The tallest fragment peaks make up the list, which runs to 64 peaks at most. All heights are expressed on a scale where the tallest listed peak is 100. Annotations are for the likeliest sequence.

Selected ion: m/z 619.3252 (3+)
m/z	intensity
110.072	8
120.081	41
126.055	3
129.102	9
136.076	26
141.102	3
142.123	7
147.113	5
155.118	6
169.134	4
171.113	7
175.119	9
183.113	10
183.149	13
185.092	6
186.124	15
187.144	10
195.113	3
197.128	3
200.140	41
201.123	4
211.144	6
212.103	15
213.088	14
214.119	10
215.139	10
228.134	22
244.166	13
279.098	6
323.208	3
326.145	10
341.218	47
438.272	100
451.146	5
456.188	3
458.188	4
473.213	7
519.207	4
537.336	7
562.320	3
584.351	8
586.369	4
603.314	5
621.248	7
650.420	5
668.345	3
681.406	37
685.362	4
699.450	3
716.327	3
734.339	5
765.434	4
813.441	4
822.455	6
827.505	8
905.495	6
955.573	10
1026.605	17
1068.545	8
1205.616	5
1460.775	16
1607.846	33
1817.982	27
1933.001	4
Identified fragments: 147.11 -> y1, 244.17 -> y2, 341.22 -> y3, 171.11 -> y3^2, 438.27 -> y4, 537.34 -> y5, 650.42 -> y6, 279.10 -> b2, 451.15 -> b4, 621.25 -> b6, 734.34 -> b7, 129.10 -> y1-H2O, 323.21 -> y3-H2O, 716.33 -> b7-H2O, 326.15 -> PNN internal, 473.21 -> PNNF internal, 685.36 -> PNNFLV internal, 120.08 -> imm. F, 136.08 -> imm. Y
Leading candidate: YDGDLGIPNNFLVPPPK
Probability: 99%
Share of listed intensity explained: 41% | Backbone bonds with an ion: 10 of 16 | Protein: 2,3-bisphosphoglycerate-independent phosphoglycerate mutase (PGAM, Q38AH1) | Stretches of unproven order: Y1-D2, G3-D4, L5-G6, P8-F11

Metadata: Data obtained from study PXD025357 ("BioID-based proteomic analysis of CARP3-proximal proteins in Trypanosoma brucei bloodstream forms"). Sample species: Trypanosoma brucei. Recorded for this sample: material: cells; time: bloodstream form. Enzymatic digestion was performed using trypsin. Acquired on Q Exactive. Fragment peaks have been charge-reduced to 1+ wherever their charge could be determined.